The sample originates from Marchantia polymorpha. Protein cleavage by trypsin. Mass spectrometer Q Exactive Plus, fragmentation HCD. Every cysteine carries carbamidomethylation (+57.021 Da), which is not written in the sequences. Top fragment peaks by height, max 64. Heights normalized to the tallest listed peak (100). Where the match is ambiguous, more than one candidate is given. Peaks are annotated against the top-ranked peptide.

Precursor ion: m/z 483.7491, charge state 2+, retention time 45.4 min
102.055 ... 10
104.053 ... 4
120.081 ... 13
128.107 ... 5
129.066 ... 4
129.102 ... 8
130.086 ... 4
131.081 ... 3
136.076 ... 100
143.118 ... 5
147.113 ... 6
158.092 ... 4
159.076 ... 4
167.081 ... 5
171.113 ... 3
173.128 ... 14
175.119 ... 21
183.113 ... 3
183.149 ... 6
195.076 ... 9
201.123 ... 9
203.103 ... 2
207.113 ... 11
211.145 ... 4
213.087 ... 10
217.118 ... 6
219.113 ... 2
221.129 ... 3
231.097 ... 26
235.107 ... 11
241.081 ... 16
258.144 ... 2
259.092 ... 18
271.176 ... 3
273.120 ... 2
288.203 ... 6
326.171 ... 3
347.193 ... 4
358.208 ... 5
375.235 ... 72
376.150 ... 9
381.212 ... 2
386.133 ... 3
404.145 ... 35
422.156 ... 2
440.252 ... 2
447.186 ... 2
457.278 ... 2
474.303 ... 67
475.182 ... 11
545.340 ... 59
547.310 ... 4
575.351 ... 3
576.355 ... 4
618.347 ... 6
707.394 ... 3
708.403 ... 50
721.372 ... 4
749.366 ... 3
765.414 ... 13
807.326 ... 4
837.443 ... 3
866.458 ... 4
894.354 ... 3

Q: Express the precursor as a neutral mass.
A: The calculation (m/z − 1.00728) × 2 returns 965.484 Da.

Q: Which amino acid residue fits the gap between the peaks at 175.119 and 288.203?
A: Between the peaks lies a gap of 113.084, matching leucine or isoleucine (L/I), for which the residue mass is 113.084.

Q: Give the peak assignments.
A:
175.119  y1 +R
288.203  y2 +I
375.235  y3 +S
474.303  y4 +V
545.340  y5 +A
708.403  y6 +Y
837.443  y7 +E
259.092  b2 +EE
422.156  b3 +Y
158.092  y1-NH3
271.176  y2-NH3
358.208  y3-NH3
457.278  y4-NH3
241.081  b2-H2O
404.145  b3-H2O
475.182  b4-H2O
102.055  a1
231.097  a2
143.118  int. AV-CO
171.113  int. AV
173.128  int. SI-CO
183.113  int. SI-H2O
201.123  int. SI
207.113  int. YA-CO
235.107  int. YA
258.144  int. AVS
136.076  immonium Y

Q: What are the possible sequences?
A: EEYAVSIR - almost certain, 99%

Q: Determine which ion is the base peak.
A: m/z 136.076 corresponds to immonium Y, i.e. the immonium ion of tyrosine.

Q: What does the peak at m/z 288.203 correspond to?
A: m/z 288.203, ion y2, the last 2 residues (IR), charge 1+.

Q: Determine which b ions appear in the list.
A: b2 and b3.

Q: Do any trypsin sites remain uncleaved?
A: No, none.